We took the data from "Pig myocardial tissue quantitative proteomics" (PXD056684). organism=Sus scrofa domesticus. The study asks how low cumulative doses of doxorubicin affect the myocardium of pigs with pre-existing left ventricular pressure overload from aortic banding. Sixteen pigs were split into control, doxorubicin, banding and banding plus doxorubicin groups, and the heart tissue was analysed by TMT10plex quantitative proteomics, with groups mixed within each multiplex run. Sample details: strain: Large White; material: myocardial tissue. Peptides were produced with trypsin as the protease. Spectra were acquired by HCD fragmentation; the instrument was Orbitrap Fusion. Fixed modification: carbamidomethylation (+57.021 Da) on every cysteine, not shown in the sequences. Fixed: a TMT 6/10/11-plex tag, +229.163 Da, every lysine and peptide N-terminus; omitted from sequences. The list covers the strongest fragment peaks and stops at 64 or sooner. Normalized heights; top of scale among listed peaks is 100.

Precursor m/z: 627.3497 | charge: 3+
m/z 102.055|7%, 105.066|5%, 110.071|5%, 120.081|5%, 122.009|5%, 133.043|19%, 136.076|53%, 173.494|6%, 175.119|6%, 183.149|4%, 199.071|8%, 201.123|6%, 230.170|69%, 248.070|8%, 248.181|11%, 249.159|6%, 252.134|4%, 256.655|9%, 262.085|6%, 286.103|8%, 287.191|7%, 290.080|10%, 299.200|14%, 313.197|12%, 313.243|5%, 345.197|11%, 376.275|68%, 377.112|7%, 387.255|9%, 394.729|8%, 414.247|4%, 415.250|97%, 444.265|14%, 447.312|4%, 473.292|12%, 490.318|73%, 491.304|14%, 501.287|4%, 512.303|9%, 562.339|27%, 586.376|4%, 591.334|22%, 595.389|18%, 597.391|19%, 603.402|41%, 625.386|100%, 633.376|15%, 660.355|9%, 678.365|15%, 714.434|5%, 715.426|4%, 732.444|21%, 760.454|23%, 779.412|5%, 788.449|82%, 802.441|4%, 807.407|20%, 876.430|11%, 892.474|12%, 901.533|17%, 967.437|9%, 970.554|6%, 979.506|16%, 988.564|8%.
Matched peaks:
mz,ion
376.275,y1 +K
490.318,y2 +N
603.402,y3 +L
732.444,y4 +E
892.474,y5 +C
979.506,y6 +S
287.191,b1 +G
415.250,b2 +Q
512.303,b3 +P
625.386,b4 +L
788.449,b5 +Y
901.533,b6 +L
988.564,b7 +S
473.292,y2-NH3
586.376,y3-NH3
714.434,y4-H2O
970.554,b7-H2O
387.255,a2
597.391,a4
760.454,a5
201.123,internal LS
248.070,internal SC
262.085,internal CE-CO
290.080,internal CE
377.112,internal SCE
102.055,E immonium
133.043,C(cam) immonium
136.076,Y immonium
230.170,whole tag
Top hit: GQPLYLSCELNK 99%
Calculated monoisotopic mass: 1879.0279 Da
Bonds covered: 11 of 11
Observed mass: 1879.027 Da